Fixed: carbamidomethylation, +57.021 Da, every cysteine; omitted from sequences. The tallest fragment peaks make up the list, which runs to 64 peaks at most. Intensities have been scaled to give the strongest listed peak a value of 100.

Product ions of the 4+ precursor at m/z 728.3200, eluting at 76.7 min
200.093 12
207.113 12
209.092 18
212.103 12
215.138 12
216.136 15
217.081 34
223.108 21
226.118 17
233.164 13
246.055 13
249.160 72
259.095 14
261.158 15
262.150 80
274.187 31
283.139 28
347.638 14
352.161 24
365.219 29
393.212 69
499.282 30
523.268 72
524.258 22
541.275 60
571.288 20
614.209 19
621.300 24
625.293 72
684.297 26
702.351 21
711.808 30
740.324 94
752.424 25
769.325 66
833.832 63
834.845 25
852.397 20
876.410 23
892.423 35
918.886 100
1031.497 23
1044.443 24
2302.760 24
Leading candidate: QPAIMPGQ(+0.98)SYGLEDGSCSYKDFSESR, probability 50% / QPAIMPGQSYGLEDGSCSYKDFSESR with an M+1 precursor, probability 35%
The 1 Da shift has two readings: isotope or deamidation.
Protein: Heterogeneous nuclear ribonucleoprotein L (HNRNPL, P14866)
Position in protein: 456-481
Neutral mass: 2909.251 Da
Assigned peaks (top candidate): {"y2": 262.15, "y5": 625.29, "y6": 740.32, "y8": 1031.50, "y12 2+": 711.81, "y13 2+": 769.33, "y14 2+": 833.83, "y16 2+": 918.89, "b2": 226.12, "b5": 541.28, "b2-NH3": 209.09, "b4-NH3": 393.21, "b5-H2O": 523.27, "b5-NH3": 524.26, "b6-NH3": 621.30, "int. Q(+0.98)S": 217.08}

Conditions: The sample was taken from Homo sapiens. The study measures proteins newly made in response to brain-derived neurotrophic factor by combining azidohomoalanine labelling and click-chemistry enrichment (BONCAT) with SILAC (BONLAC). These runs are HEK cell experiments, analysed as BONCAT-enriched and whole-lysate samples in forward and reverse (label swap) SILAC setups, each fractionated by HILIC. Sample details: material: cultured cells; fraction: HILIC fraction 13. Protein cleavage by trypsin. Spectra were acquired by HCD fragmentation.